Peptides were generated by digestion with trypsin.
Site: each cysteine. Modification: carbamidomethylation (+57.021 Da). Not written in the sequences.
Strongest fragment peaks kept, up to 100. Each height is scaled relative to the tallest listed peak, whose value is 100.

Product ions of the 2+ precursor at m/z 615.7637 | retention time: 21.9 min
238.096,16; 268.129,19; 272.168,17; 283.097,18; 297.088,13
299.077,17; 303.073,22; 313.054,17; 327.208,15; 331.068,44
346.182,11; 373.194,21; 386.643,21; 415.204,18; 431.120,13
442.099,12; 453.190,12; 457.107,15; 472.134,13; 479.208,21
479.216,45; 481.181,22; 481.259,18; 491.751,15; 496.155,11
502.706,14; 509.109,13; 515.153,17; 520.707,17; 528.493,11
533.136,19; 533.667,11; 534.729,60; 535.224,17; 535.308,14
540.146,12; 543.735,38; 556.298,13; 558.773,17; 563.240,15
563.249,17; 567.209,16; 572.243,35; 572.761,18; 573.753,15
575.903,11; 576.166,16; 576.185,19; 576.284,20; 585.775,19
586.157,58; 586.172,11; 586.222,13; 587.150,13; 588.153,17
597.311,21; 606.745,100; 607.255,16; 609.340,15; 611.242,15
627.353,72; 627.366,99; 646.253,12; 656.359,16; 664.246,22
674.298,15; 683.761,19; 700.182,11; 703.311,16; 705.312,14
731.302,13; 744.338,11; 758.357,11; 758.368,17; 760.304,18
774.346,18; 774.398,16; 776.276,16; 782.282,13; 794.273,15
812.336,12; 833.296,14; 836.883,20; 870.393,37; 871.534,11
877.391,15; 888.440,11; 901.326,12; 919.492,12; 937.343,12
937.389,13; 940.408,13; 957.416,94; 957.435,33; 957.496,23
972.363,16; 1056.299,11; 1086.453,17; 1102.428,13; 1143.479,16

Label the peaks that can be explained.
479.216: y7 2+, 534.729: y8-H2O 2+, 535.224: y8-NH3 2+, 543.735: y8 2+, 563.240: y9-H2O 2+, 572.243: y9 2+, 586.157: b5-H2O, 607.255: parent-NH3 2+, 627.366: y5, 782.282: b7-H2O, 870.393: y6, 937.343: b8, 940.408: y7-NH3, 957.416: y7, 1086.453: y8, 1143.479: y9

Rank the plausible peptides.
  SGESY(ph)PVHFK - very strong

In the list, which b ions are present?
b8.

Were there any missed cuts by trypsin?
None present.

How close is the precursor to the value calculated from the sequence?
m/z (calc) = 615.7632; error = +0.8 ppm.